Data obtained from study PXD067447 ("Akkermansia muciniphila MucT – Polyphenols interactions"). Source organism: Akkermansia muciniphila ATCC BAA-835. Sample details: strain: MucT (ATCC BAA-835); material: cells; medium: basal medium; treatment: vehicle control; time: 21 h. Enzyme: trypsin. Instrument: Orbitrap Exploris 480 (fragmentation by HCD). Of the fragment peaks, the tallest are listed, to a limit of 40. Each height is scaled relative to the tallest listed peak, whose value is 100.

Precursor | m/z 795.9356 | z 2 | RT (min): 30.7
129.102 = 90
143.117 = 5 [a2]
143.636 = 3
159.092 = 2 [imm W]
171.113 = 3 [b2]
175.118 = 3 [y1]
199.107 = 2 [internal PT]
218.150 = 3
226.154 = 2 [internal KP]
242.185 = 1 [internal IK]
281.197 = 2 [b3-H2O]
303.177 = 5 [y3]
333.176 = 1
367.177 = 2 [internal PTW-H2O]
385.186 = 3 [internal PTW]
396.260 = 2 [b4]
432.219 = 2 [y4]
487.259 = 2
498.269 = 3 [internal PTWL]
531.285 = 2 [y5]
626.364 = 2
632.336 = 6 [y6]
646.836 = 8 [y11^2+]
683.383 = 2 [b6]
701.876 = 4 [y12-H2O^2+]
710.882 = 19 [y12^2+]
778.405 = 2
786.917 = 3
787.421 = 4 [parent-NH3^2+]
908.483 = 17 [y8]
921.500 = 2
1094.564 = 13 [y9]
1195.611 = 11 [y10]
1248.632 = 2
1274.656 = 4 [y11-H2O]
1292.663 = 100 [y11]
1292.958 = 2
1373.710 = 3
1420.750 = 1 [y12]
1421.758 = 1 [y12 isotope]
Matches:
  GIKPTWLYTVEGAR (confidence 99%)
Monoisotopic mass: 1589.8566 Da | Explained intensity: 67% | Bond coverage: 10 of 13 | Protein: DUF4340 domain-containing protein (Amuc_0006, B2UL64) | Species: Akkermansia muciniphila | Neutral mass: 1589.857 Da